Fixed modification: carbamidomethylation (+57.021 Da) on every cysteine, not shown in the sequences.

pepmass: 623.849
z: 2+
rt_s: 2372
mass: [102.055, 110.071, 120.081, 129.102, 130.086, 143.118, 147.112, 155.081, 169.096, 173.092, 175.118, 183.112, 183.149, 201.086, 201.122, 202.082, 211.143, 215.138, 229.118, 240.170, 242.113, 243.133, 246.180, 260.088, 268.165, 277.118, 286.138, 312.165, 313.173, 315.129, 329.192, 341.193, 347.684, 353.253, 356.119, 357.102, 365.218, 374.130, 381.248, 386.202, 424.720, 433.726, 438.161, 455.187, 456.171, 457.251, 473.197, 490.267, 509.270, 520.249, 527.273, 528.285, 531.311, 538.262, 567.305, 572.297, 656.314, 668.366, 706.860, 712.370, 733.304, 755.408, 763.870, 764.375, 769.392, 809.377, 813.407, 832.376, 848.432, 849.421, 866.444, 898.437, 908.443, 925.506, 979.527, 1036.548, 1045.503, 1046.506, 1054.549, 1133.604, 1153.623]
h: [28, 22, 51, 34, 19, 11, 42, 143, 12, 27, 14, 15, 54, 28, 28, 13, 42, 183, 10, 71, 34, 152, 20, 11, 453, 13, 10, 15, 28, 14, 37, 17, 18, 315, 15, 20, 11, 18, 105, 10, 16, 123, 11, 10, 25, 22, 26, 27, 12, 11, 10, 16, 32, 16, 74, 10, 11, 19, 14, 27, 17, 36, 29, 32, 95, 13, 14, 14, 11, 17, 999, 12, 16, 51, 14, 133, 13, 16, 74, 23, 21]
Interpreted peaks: 175.118 [y1], 329.192 [y3], 457.251 [y5], 528.285 [y6], 313.173 [y7^2], 712.370 [y8], 769.392 [y9], 866.444 [y10], 433.726 [y10^2], 979.527 [y11], 490.267 [y11^2], 1036.548 [y12], 1133.604 [y13], 567.305 [y13^2], 211.143 [b2], 268.165 [b3], 381.248 [b4], 312.165 [y3-NH3], 347.684 [y8-H2O^2], 848.432 [y10-H2O], 849.421 [y10-NH3], 424.720 [y10-H2O^2], 183.149 [a2], 240.170 [a3], 353.253 [a4], 155.081 [int(PG)], 169.096 [int(PA)], 242.113 [int(PGS)], 365.218 [int(PGLP)], 509.270 [int(PGLPGS)]
Putative peptide: LPGLPGSPAGAPGR [secure]
PTMs: none | Elemental formula: C55H91N17O16 | Calculated monoisotopic mass: 1245.6830 Da | Matched intensity: 68% | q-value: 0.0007 | Protein match: Collagen alpha-1(IX) chain-like (LOC116296641, A0A6P8I6A9) | Location: 351-364 | Measured neutral mass: 1245.683 Da | Specificity: one end was not made by the enzyme

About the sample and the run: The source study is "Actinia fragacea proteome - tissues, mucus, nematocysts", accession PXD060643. Taxonomy: Actinia fragacea. The sample: extract: SDT buffer protein extract, trypsin digest. Cleavage enzyme: trypsin. The measurements were made on Q Exactive HF.